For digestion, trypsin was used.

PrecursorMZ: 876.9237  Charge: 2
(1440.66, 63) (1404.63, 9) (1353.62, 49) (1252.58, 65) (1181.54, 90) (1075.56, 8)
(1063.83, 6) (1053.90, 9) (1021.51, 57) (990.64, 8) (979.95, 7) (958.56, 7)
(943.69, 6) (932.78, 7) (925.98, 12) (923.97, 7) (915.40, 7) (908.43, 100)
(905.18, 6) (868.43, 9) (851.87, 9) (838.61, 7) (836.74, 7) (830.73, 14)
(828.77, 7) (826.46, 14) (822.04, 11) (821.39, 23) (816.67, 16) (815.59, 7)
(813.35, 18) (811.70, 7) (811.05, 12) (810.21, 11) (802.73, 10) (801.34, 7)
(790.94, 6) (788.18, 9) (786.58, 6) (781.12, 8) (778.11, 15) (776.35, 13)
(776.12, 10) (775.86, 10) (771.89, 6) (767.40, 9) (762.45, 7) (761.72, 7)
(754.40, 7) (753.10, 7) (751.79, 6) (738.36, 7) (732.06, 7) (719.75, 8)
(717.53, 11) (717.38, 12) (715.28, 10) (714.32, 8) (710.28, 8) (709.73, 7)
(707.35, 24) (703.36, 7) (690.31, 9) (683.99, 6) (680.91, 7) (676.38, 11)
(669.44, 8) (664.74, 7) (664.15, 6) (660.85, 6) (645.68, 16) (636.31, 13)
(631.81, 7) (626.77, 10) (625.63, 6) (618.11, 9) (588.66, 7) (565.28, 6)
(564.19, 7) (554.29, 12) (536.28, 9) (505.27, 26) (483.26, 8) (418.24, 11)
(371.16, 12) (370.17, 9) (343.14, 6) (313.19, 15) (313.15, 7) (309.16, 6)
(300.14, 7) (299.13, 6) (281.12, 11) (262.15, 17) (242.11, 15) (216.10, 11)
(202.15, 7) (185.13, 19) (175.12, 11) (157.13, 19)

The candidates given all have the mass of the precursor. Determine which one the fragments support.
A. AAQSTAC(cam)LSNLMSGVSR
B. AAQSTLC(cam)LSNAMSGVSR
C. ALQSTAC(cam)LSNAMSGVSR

C

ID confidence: 0.99
Identified fragments:
m/z 908.43: y9
m/z 1181.54: y11
m/z 1252.58: y12
m/z 1440.66: y14
m/z 1021.51: y10
m/z 1353.62: y13
m/z 505.27: y5
m/z 707.35: y7
m/z 821.39: y8
m/z 185.13: b2
m/z 157.13: a2
m/z 262.15: y2
m/z 313.19: b3
m/z 636.31: y6
m/z 776.35: y15-NH3^2
m/z 554.29: b6-H2O
m/z 175.12: y1
m/z 418.24: y4
m/z 216.10: int QS
m/z 775.86: y15-H2O^2
m/z 483.26: b5-H2O
m/z 714.32: b7-H2O